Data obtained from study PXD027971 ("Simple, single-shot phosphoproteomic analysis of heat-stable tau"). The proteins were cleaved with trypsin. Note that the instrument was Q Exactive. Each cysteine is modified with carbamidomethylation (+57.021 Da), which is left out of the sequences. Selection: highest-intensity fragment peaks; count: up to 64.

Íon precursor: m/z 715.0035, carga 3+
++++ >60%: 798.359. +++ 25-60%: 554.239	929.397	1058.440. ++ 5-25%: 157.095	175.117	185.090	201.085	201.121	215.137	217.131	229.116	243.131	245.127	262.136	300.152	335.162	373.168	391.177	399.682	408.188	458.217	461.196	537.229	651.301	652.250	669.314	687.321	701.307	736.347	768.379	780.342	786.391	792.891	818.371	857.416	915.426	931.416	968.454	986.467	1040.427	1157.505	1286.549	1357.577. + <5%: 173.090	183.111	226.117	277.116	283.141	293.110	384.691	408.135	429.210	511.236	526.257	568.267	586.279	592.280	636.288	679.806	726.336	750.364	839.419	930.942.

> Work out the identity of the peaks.
- 173.090: internal AT
- 183.111: internal TV-H2O
- 201.085: internal AE
- 201.121: internal TV
- 215.137: a2
- 217.131: internal PF-CO
- 229.116: internal EV
- 243.131: b2
- 245.127: internal PF
- 262.136: y2
- 293.110: internal YE
- 300.152: b3
- 373.168: y3-H2O
- 391.177: y3
- 399.682: y6^2+
- 408.135: internal YED
- 408.188: internal PFY
- 537.229: internal PFYE
- 554.239: y4
- 568.267: b7-H2O
- 586.279: b7
- 652.250: internal PFYED
- 669.314: b8-H2O
- 687.321: b8
- 701.307: y5
- 768.379: b9-H2O
- 780.342: y6-H2O
- 786.391: b9
- 798.359: y6
- 839.419: b10-H2O
- 929.397: y7
- 968.454: b11-H2O
- 986.467: b11
- 1040.427: y8-H2O
- 1058.440: y8
- 1157.505: y9
- 1286.549: y10
- 1357.577: y11

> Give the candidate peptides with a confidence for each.
LEGAGSATVAEVEMPFYEDK
Match confidence: 99%
Other contenders: -

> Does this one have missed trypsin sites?
No, none.

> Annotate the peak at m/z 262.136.
m/z 262.136 is assigned as y2, that is, the last 2 residues (DK), charge 1+.

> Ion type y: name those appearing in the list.
y2, y3, y4, y5, y6, y7, y8, y9, y10 and y11.